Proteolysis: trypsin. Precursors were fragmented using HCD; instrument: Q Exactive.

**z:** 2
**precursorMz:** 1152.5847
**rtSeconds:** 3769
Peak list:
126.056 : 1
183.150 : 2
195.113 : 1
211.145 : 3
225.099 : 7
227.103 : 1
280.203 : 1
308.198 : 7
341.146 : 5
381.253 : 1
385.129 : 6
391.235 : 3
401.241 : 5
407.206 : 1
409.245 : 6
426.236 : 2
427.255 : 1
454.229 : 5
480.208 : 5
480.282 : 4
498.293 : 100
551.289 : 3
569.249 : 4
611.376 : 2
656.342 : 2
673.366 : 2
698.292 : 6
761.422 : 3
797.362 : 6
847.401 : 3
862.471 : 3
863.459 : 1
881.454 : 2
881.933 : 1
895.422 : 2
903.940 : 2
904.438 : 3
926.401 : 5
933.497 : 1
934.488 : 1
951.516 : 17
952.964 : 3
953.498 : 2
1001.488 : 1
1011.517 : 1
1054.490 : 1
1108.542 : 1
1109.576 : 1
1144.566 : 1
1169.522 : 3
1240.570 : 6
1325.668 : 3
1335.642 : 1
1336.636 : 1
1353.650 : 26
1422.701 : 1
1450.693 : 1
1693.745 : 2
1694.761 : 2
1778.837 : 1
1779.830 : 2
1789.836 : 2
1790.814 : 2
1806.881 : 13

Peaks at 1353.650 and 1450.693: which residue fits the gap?
Observed difference: 97.043. Matching residue: proline (P). Residue mass: 97.053.

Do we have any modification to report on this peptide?
Yes. Modification list: carbamidomethylation on C3.

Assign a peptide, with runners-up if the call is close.
SHC(cam)IAEVEKDAIPENLPPLTA [firm, 99%]

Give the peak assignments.
internal-IP-CO 183.150, internal-PP 195.113, internal-IP 211.145, b2 225.099, internal-PE 227.103, internal-LPP 308.198, internal-PEN 341.146, b3 385.129, y4 401.241, internal-PPLT 409.245, internal-IPEN 454.229, b4-H2O 480.208, y5-H2O 480.282, y5 498.293, b5 569.249, y6 611.376, b6 698.292, b7 797.362, b15^2 847.401, b16-NH3^2 895.422, b16^2 903.940, b16^2 iso1 904.438, b8 926.401, y9-H2O 933.497, y9-NH3 934.488, y9 951.516, b9 1054.490, b10 1169.522, b11 1240.570, b12-H2O 1335.642, b12-NH3 1336.636, b12 1353.650, a13 1422.701, b13 1450.693, b16-NH3 1789.836, b16 1806.881